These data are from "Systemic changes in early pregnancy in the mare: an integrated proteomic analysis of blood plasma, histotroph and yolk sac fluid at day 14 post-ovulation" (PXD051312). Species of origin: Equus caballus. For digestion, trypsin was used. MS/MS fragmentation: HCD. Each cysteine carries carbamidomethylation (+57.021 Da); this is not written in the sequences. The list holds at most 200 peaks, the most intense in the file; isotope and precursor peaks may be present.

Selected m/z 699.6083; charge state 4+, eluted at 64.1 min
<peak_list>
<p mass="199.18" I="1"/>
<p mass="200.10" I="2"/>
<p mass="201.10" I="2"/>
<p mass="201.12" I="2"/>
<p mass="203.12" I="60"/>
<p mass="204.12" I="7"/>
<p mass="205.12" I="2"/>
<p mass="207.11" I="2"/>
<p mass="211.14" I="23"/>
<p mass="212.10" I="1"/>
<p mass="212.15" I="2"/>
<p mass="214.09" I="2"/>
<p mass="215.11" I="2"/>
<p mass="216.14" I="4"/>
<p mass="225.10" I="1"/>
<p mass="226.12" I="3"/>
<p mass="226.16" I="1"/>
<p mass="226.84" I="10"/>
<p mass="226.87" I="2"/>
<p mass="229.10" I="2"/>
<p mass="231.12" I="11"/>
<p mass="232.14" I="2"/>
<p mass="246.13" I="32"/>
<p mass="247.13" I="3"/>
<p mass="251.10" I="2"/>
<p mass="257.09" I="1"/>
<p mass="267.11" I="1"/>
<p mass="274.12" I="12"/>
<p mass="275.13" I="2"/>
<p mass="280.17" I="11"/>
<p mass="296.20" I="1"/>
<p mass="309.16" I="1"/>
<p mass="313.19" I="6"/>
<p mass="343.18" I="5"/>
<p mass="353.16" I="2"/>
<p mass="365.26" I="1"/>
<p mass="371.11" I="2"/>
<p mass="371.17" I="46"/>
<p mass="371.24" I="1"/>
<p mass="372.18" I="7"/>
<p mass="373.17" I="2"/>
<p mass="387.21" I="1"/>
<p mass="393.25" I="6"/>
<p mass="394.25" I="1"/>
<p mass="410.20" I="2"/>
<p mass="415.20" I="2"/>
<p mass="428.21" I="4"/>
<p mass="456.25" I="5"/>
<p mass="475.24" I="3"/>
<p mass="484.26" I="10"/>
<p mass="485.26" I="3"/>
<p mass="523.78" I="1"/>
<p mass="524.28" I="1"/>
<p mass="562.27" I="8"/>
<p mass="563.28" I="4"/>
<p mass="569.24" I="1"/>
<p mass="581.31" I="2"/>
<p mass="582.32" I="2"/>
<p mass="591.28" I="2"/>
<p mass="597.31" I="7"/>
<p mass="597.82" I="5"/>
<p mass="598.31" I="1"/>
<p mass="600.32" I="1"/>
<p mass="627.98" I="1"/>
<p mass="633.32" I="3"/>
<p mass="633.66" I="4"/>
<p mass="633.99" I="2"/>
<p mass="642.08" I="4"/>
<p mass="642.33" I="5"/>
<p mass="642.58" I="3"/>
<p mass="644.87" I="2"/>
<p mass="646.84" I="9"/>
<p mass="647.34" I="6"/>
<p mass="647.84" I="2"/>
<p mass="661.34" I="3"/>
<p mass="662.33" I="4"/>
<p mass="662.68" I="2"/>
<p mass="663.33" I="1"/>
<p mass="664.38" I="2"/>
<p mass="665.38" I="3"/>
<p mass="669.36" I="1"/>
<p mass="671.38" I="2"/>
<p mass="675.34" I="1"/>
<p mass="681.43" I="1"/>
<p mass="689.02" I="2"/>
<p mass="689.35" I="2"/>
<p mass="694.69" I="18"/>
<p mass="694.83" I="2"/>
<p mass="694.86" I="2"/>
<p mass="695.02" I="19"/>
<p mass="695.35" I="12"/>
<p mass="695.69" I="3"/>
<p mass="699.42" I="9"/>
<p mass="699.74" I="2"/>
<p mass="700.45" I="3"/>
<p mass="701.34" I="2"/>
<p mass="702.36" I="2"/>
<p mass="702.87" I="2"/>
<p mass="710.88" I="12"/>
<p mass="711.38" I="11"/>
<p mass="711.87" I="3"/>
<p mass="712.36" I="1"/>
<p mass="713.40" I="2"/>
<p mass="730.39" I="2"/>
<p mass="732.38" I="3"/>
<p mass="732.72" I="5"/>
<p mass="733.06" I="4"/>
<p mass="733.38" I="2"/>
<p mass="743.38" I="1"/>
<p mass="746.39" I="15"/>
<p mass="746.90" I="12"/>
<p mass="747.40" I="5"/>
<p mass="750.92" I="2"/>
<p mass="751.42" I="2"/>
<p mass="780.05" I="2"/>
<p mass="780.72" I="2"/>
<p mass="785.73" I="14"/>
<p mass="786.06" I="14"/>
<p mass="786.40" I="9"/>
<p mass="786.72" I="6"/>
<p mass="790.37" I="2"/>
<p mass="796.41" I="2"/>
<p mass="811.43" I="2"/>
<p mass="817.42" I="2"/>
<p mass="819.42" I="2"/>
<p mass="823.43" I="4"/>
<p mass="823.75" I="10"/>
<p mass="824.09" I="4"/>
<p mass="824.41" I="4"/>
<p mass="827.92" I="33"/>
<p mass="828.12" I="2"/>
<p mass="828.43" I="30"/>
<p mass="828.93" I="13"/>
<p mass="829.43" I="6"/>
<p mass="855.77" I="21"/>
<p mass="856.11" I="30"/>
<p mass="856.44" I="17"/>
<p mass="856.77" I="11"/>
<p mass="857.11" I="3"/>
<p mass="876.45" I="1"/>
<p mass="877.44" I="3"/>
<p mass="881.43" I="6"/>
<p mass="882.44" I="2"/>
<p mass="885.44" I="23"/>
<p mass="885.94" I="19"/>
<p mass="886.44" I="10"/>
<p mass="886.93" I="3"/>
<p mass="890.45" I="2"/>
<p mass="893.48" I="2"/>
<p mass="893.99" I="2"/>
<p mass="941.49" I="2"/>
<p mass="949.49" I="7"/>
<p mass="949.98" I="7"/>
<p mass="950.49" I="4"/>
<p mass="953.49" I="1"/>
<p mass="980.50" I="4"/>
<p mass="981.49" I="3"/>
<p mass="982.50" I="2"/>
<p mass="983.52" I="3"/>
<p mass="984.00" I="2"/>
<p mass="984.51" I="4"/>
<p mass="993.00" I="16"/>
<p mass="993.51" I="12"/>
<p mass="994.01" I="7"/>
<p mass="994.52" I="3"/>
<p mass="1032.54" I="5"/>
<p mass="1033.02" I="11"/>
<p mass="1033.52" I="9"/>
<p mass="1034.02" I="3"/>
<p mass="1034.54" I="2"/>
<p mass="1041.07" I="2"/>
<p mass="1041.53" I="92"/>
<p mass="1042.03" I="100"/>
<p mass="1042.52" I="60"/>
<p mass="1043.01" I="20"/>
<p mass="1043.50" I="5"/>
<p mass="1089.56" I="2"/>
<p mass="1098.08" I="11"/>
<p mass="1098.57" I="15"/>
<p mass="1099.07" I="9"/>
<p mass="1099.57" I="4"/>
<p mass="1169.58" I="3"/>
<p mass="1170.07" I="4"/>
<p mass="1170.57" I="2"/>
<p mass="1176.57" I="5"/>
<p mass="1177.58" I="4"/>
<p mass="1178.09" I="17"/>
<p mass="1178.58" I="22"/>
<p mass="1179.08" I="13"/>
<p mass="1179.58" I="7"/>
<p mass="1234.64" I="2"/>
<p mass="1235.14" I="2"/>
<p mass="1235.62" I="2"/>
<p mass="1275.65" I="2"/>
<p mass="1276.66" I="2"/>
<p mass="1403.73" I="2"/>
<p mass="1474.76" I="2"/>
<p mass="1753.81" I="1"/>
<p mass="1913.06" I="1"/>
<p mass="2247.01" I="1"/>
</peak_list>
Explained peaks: 232.14 [y(2) +GR], 475.24 [y(4) +GW], 562.27 [y(5) +S], 661.34 [y(6) +V], 881.43 [y(8) +GY], 980.50 [y(9) +V], 597.31 [y(11) 2+ +GR], 646.84 [y(12) 2+ +V], 710.88 [y(13) 2+ +Q], 746.39 [y(14) 2+ +A], 827.92 [y(15) 2+ +Y], 885.44 [y(16) 2+ +D], 949.49 [y(17) 2+ +K], 633.32 [y(17) 3+], 993.00 [y(18) 2+ +S], 662.33 [y(18) 3+], 1041.53 [y(19) 2+ +P], 694.69 [y(19) 3+], 1098.08 [y(20) 2+ +L], 732.38 [y(20) 3+], 1178.09 [y(21) 2+ +C], 785.73 [y(21) 3+], 1234.64 [y(22) 2+ +I], 823.43 [y(22) 3+], 855.77 [y(23) 3+ +P], 231.12 [b(2) +VM], 811.43 [b(7)], 712.36 [b(19) 3+], 215.11 [y(2)-NH3], 201.10 [y(3)-NH3 2+], 1275.65 [y(12)-NH3], 1403.73 [y(13)-NH3], 702.36 [y(13)-NH3 2+], 1474.76 [y(14)-NH3], 819.42 [y(15)-NH3 2+], 876.45 [y(16)-H2O 2+], 984.00 [y(18)-H2O 2+], 1032.54 [y(19)-H2O 2+], 1033.02 [y(19)-NH3 2+], 1089.56 [y(20)-NH3 2+], 1169.58 [y(21)-NH3 2+], 203.12 [a(2)], 200.10 [internal AQ], 211.14 [internal PI], 216.14 [internal SK], 229.10 [internal MP], 246.13 [internal IC-CO], 274.12 [internal IC], 313.19 [internal PSK], 371.17 [internal PIC], 387.21 [internal ICL], 428.21 [internal PSKD], 484.26 [internal PICL], 581.31 [internal PICLP], 591.28 [internal PSKDY], 204.12 [a(2) 13C], 212.15 [internal PI 13C], 247.13 [internal IC-CO 13C], 275.13 [internal IC 13C], 372.18 [internal PIC 13C], 485.26 [internal PICL 13C], 597.82 [y(11) 2+ 13C], 598.31 [y(11) 2+ 13C2], 633.66 [y(17) 3+ 13C], 647.34 [y(12) 2+ 13C], 647.84 [y(12) 2+ 13C2], 695.02 [y(19) 3+ 13C], 695.35 [y(19) 3+ 13C2], 695.69 [y(19) 3+ 13C3], 702.87 [y(13)-NH3 2+ 13C], 711.38 [y(13) 2+ 13C], 711.87 [y(13) 2+ 13C2], 732.72 [y(20) 3+ 13C], 733.06 [y(20) 3+ 13C2], 746.90 [y(14) 2+ 13C], 747.40 [y(14) 2+ 13C2], 786.06 [y(21) 3+ 13C], 786.40 [y(21) 3+ 13C2], 786.72 [y(21) 3+ 13C3], 828.43 [y(15) 2+ 13C], 828.93 [y(15) 2+ 13C2], 829.43 [y(15) 2+ 13C3], 856.11 [y(23) 3+ 13C], 856.44 [y(23) 3+ 13C2], 856.77 [y(23) 3+ 13C3], 882.44 [y(8) 13C], 885.94 [y(16) 2+ 13C], 886.44 [y(16) 2+ 13C2], 886.93 [y(16) 2+ 13C3], 993.51 [y(18) 2+ 13C], 994.01 [y(18) 2+ 13C2], 1033.52 [y(19)-NH3 2+ 13C], 1034.02 [y(19)-NH3 2+ 13C2], 1042.03 [y(19) 2+ 13C], 1042.52 [y(19) 2+ 13C2], 1098.57 [y(20) 2+ 13C], 1099.07 [y(20) 2+ 13C2], 1099.57 [y(20) 2+ 13C3], 1170.07 [y(21)-NH3 2+ 13C], 1170.57 [y(21)-NH3 2+ 13C2], 1178.58 [y(21) 2+ 13C], 1179.08 [y(21) 2+ 13C2], 1179.58 [y(21) 2+ 13C3], 1235.14 [y(22) 2+ 13C]
Proposed peptide: VMPICLPSKDYAQVGRVGYVSGWGR
Assignment confidence: 0.99
Modifications: only the fixed ones
Theoretical neutral mass: 2794.4047 Da
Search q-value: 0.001
Protein: Haptoglobin (LOC100067869, F6XWM5)
Location: 222-246
Precursor neutral mass: 2794.404 Da
Residues whose order the peaks leave open: V1-M2, G15-R16, G18-Y19, G22-W23, G24-R25